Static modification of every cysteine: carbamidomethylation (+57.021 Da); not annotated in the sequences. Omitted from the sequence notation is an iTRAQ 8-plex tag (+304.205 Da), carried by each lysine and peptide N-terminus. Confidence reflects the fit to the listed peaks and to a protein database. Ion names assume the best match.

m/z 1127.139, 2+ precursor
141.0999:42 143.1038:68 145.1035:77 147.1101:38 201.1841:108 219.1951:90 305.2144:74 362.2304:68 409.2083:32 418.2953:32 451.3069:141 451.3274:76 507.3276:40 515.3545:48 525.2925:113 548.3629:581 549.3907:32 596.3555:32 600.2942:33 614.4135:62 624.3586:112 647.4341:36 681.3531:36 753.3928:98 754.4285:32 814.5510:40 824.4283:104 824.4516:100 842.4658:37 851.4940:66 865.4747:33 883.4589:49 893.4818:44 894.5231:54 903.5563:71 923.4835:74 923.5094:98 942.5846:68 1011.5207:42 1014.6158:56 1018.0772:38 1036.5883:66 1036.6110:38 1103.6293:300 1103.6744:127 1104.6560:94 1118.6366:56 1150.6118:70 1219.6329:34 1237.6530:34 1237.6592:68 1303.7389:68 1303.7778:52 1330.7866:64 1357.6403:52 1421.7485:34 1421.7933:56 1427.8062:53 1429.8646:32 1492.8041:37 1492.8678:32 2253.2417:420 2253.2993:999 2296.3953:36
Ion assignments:
y1	451.3069
y2	548.3629
y3	647.4341
y6	903.5563
y8	1103.6744
y10	1330.7866
y11	1429.8646
b1	362.2304
b2	525.2925
b3	624.3586
b4	753.3928
b5	824.4516
b6	923.5094
b7	1036.5883
b8	1150.6118
b9	1237.6592
b11	1421.7933
b12	1492.8041
b9-H2O	1219.6329
a3	596.3555
precursor-NH3 2+	1118.6366
precursor	2253.2993
Candidate: GYVEAVLNSLAANVPK (99%)
Molecular formula: C88[13C]14H169N25[15N]2O29 | Calculated mass: 2252.2990 Da | Intensity explained: 52% | Bond coverage: 15 of 15 | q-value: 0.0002

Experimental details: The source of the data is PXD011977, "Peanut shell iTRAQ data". The biological source of the sample is Arachis hypogaea. The digest was prepared with trypsin. Tandem mass spectra were obtained on TripleTOF 5600.